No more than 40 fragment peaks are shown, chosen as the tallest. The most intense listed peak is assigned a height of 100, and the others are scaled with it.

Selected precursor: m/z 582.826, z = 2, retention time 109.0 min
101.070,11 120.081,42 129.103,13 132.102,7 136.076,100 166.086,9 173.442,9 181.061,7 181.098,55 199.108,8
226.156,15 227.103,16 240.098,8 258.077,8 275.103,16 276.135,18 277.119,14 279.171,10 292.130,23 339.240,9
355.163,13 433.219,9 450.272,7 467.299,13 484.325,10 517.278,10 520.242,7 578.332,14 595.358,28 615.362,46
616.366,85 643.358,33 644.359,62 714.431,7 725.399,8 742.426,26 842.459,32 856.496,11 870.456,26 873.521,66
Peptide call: YQPKIQQFL
Match confidence: secure
Other contenders: none close
Modified residues: none
Elemental formula: C56H85N13O14
Calculated monoisotopic mass: 1163.6339 Da
Explained intensity: 41%
Measured neutral mass: 1163.637 Da
Residues the ladder does not order: Y1-Q2, P3-K4, I5-Q7
Matched peaks: 132.102: y1 | 279.171: y2 | 873.521: y7 | 292.130: b2 | 517.278: b4 | 856.496: y7-NH3 | 275.103: b2-NH3 | 339.240: int(PKI) | 467.299: int(QPKI) | 595.358: int(PKIQQ) | 742.426: int(PKIQQF) | 101.070: immonium Q | 120.081: immonium F | 136.076: immonium Y

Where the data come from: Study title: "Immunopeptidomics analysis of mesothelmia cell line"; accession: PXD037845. Material from Homo sapiens was analysed. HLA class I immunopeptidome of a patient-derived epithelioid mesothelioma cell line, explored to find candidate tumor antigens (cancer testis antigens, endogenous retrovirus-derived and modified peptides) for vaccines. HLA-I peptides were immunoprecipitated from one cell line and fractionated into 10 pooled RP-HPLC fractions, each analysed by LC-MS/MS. Measurement was carried out with no protease digestion. The instrument was Orbitrap Fusion.